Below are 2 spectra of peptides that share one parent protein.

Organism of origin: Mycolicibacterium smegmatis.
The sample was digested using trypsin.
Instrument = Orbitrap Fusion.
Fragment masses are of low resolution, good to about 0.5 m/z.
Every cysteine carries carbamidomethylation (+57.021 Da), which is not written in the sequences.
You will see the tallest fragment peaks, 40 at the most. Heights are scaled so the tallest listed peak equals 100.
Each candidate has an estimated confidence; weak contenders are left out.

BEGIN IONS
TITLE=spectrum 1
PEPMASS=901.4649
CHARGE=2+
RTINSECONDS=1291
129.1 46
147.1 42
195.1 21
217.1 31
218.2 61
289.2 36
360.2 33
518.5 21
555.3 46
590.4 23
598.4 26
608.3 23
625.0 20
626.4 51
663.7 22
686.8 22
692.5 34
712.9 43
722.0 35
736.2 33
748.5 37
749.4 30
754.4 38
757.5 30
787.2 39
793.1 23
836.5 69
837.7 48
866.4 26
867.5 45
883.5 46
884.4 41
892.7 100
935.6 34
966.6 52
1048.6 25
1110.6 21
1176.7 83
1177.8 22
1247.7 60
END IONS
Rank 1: KTMGHAGAIVSGSSGTAAAK
Probability correct: 99%
Alternatives: none
Fragment matches:
y1-H2O 129.1
y1 147.1
y2 218.2
y3 289.2
y4 360.2
y6 or b11-H2O++ 518.5
b5 555.3
b13-H2O++ 590.4
a6 598.4
b6-H2O 608.3
b6 626.4
y8 692.5
y9 749.4
b8 754.4
b17++ 757.5
y18++ 787.2
b18++ 793.1
y10 836.5
y10 iso1 837.7
b9 867.5
parent-H2O++ 892.7
y11 935.6
b10 966.6
y12 1048.6
b12 1110.6
y14 1176.7
y14 iso1 1177.8
y15 1247.7

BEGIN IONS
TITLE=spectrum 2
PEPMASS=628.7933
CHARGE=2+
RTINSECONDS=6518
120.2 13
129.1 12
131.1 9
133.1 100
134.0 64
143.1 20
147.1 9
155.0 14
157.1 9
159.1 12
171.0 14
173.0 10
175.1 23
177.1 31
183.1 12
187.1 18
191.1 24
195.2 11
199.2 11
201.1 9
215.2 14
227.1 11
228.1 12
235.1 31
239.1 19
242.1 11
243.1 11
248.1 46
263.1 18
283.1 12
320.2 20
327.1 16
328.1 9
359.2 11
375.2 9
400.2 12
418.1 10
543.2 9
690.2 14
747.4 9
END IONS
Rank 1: DFGFSTAIGIGGD
Probability correct: 99%
Alternatives: none
Fragment matches:
immonium F 120.2
y2-H2O 173.0
y2 191.1
a2 235.1
y3 248.1
b2 263.1
b3 320.2
y5-H2O 400.2
y5 418.1

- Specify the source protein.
  Succinate--CoA ligase [ADP-forming] subunit alpha (sucD, A0R3M3).

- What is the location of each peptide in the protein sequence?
  DFGFSTAIGIGGD (178-190), KTMGHAGAIVSGSSGTAAAK (252-271).

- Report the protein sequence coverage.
  33 of the 300 residues, or 11%.